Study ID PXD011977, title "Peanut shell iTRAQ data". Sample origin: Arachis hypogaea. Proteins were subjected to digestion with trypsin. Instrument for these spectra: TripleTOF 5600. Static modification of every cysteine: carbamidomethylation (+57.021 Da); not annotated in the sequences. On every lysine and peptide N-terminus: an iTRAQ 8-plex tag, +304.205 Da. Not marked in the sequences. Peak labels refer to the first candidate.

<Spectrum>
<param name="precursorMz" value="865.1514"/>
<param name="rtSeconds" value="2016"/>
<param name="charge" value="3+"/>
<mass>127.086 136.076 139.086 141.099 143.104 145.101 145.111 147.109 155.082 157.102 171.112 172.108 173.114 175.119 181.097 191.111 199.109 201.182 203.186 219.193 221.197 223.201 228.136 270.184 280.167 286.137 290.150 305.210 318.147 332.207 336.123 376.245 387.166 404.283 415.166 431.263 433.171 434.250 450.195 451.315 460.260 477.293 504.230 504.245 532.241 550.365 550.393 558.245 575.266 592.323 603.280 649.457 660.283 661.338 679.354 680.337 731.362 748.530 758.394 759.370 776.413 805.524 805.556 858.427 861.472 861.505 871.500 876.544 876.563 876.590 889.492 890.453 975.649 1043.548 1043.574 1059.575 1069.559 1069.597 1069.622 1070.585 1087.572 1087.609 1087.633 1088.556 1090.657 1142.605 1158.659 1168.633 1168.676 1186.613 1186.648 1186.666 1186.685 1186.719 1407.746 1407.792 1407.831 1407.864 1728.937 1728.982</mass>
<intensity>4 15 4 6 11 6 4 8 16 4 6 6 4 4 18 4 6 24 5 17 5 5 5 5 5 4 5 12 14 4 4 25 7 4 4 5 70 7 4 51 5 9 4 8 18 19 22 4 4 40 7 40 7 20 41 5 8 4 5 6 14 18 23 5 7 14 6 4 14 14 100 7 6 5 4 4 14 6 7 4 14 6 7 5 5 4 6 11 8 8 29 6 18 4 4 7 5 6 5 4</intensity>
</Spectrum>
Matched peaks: 451.32 y1 | 550.39 y2 | 649.46 y3 | 748.53 y4 | 805.56 y5 | 876.59 y6 | 975.65 y7 | 1090.66 y8 | 1407.83 y11 | 376.25 b1 | 477.29 b2 | 592.32 b3 | 679.35 b4 | 776.41 b5 | 889.49 b6 | 1087.61 b8 | 1186.67 b9 | 661.34 b4-H2O | 758.39 b5-H2O | 1069.60 b8-H2O | 1168.63 b9-H2O | 861.51 a6 | 127.09 internal PG-CO | 155.08 internal PG | 171.11 internal VA | 181.10 internal PT-H2O | 199.11 internal PT | 228.14 internal VAG | 318.15 internal PGY | 433.17 internal PGYD | 532.24 internal PGYDV | 603.28 internal PGYDVA | 136.08 immonium Y
Top hit: ATDSPLPTVPGYDVAGVVVK, 99%
Modified residues: only the fixed ones
Formula: C104[13C]14H193N27[15N]2O35
Share of listed intensity explained: 57%
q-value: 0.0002